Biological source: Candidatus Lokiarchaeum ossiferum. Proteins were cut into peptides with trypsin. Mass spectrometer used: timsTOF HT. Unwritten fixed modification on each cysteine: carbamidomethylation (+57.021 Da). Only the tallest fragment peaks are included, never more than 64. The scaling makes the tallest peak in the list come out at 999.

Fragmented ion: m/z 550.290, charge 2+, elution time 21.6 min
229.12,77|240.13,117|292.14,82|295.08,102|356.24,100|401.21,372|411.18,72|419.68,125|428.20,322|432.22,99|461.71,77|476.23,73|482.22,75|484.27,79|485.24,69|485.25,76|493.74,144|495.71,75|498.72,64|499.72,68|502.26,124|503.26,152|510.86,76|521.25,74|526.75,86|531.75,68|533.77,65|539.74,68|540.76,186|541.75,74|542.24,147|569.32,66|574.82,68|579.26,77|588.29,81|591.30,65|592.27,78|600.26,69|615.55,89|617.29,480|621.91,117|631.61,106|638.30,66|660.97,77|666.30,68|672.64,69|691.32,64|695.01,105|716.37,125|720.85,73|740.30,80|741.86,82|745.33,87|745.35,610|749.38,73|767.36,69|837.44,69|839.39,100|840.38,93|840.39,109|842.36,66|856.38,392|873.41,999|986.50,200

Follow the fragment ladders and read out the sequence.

Precursor m/z 550.290, charge 2+, neutral mass 1098.565 Da.

Reading the y ions from the C-terminus, with water plus a proton (19.018) as the start:
y ion 401.21: +382.19 = residues not identified by this step
y ion 502.26: +101.05 = T
y ion 617.29: +115.03 = D
y ion 745.35: +128.06 = Q
y ion 873.41: +128.06 = Q
y ion 986.50: +113.09 = L/I
What remains between the final y ion and the whole peptide (MH+)? 113.07 = L/I

What the steps support is LLQQDT{382.19}; they leave the rest open. L stands for leucine or isoleucine, which have the same mass.

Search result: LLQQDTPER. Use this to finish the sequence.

PER accounts for the 382.19 gap (calc. 382.196).
Peptide mass: 1098.567 Da (calculated).

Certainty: 99%
Peak identities: 873.41 -> y7, 745.35 -> y6, 617.29 -> y5, 856.38 -> y7-NH3, 401.21 -> y3, 428.20 -> y7-H2O^2, 986.50 -> y8, 493.74 -> y8^2, 502.26 -> y4, 485.24 -> y4-NH3, 600.26 -> y5-NH3